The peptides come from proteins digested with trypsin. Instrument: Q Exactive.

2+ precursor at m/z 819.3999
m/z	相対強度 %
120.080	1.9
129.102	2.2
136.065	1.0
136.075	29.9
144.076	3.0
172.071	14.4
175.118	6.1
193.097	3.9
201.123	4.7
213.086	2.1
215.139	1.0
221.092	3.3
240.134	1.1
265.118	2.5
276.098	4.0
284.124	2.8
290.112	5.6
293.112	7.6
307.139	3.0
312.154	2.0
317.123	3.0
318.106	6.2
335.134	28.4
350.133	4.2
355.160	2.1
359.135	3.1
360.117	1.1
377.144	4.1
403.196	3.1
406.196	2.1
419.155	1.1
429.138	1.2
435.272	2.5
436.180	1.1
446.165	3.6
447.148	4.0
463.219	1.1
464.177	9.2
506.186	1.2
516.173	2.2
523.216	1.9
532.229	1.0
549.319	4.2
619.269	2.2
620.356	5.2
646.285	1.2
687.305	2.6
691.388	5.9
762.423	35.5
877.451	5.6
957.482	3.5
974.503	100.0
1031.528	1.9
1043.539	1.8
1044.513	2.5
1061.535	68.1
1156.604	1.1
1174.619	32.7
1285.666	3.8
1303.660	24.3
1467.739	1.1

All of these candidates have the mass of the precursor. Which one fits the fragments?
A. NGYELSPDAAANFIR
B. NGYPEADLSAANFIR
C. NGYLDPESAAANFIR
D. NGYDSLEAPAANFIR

(A)

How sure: 0.99
Ion assignments: 974.503 y9; 1061.535 y10; 762.423 y7; 1174.619 y11; 136.075 imm. Y; 335.134 b3; 1303.660 y12; 172.071 b2; 464.177 b4; 293.112 int YE; 318.106 b3-NH3; 175.118 y1; 691.388 y6; 877.451 y8; 620.356 y5; 201.123 int LS; 350.133 int GYE; 549.319 y4; 447.148 b4-NH3; 193.097 int GY-CO; 446.165 b4-H2O; 957.482 y9-NH3; 221.092 int GY; 144.076 a2; 307.139 a3; 317.123 b3-H2O; 284.124 int PDA; 435.272 y3; 1044.513 y10-NH3; 265.118 int YE-CO; 355.160 int PDAA; 213.086 int PD; 406.196 int YEL; 120.080 imm. F; 646.285 b6-H2O; 436.180 a4; 463.219 int GYEL; 1156.604 y11-H2O